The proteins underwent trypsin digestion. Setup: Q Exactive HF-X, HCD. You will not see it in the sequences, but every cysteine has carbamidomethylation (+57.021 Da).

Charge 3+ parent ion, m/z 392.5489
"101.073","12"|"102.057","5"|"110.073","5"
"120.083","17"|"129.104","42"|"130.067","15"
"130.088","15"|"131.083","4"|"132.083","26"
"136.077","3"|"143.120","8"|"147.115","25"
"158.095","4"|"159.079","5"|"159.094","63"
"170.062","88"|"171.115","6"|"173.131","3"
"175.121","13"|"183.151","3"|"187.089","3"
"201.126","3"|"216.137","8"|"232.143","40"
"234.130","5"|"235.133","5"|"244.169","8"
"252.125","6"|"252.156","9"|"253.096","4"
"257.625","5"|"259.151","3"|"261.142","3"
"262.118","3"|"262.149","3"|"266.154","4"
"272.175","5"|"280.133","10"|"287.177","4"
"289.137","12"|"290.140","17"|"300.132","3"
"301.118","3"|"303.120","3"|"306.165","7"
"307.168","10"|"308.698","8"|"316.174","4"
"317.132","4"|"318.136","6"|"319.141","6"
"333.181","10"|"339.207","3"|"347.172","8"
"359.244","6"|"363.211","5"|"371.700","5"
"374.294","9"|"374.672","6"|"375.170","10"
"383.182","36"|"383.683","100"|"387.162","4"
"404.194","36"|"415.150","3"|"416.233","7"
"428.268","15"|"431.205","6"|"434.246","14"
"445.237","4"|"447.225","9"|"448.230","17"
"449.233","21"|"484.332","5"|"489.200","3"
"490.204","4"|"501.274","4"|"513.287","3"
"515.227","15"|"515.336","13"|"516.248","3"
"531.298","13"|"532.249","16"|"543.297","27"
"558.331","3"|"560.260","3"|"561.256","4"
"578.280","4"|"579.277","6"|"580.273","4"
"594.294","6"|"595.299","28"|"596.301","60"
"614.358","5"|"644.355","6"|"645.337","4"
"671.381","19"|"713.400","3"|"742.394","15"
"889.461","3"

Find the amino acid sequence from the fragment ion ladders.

The 3+ precursor ion, m/z 392.5489, has neutral mass 1174.625 Da.

Take water plus a proton (19.018) as the start and read the y series from the C-terminus:
y1 175.121: +156.103 = R
y2 232.143: +57.022 = G
y3 347.172: +115.029 = a gap consistent with D
y4 404.194: +57.022 = G
y5 532.249: +128.055 = Q
y6 645.337: +113.088 = L/I
y7 742.394: +97.057 = P
y8 889.461: +147.067 = F
Going from the last y ion to the whole peptide (MH+): 286.17 = unidentified residues

The b series goes from the N-terminus, and its starting value is a proton (1.007):
b2 159.079: +158.072 = possibly A + S, or G + T (order not shown)
b3 287.177: +128.098 = K
b4 434.246: +147.069 = F
b5 531.298: +97.052 = P

These singly charged ions give only part of the sequence: {158.072}KFPLQG{115.029}GR. I and L are not distinguished.

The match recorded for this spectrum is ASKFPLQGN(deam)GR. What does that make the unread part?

- AS: calculated 158.069, observed 158.072
- N(deam): calculated 115.027, observed 115.029
Peptide mass: 1174.609 Da (calculated).

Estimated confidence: 99%
Labelled peaks: y1 (175.121) | y2 (232.143) | y3 (347.172) | y4 (404.194) | y5 (532.249) | y6 (645.337) | y7 (742.394) | y7++ (371.700) | y8 (889.461) | y8++ (445.237) | b2 (159.079) | b3 (287.177) | b4 (434.246) | b5 (531.298) | b5++ (266.154) | y1-NH3 (158.095) | y4-NH3 (387.162) | y5-NH3 (515.227) | b4-H2O (416.233) | b5-H2O (513.287) | a2 (131.083) | imm Q (101.073) | imm F (120.083)